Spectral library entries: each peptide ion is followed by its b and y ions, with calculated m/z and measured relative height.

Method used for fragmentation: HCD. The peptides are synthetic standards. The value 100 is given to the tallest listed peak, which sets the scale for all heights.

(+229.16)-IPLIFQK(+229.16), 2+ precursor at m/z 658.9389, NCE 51
343.254 100 <b1>
376.276 70 <y1>
440.307 20 <b2>
504.334 38 <y2>
553.391 19 <b3>
651.403 46 <y3>
666.475 6 <b4>
764.487 14 <y4>
877.571 3 <y5>
974.624 5 <y6>

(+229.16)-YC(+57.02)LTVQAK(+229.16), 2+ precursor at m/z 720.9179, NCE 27
376.276 85 <y1>
393.234 100 <b1>
447.313 68 <y2>
553.264 54 <b2>
575.371 85 <y3>
666.348 57 <b3>
674.440 43 <y4>
767.396 49 <b4>
775.488 75 <y5>
866.464 45 <b5>
888.572 29 <y6>
994.523 32 <b6>
1048.602 46 <y7>
1065.560 27 <b7>

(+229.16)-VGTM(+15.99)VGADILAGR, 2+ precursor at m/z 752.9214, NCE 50
175.119 85 <y1>
232.140 26 <y2>
303.178 27 <y3>
329.239 52 <b1>
386.260 33 <b2>
416.262 20 <y4>
487.308 39 <b3>
529.346 100 <y5>
634.343 11 <b4>
644.373 5 <y6>
715.410 3 <y7>
772.431 6 <y8>
790.433 1 <b6>
871.500 7 <y9>
976.497 2 <b8>

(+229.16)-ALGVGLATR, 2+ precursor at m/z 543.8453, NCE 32
175.119 100 <y1>
276.167 8 <y2>
301.207 67 <b1>
347.204 5 <y3>
414.291 35 <b2>
460.288 3 <y4>
471.313 26 <b3>
517.309 18 <y5>
570.381 38 <b4>
616.378 8 <y6>
627.403 86 <b5>
673.399 57 <y7>
740.487 78 <b6>
786.483 67 <y8>
811.524 73 <b7>
912.572 37 <b8>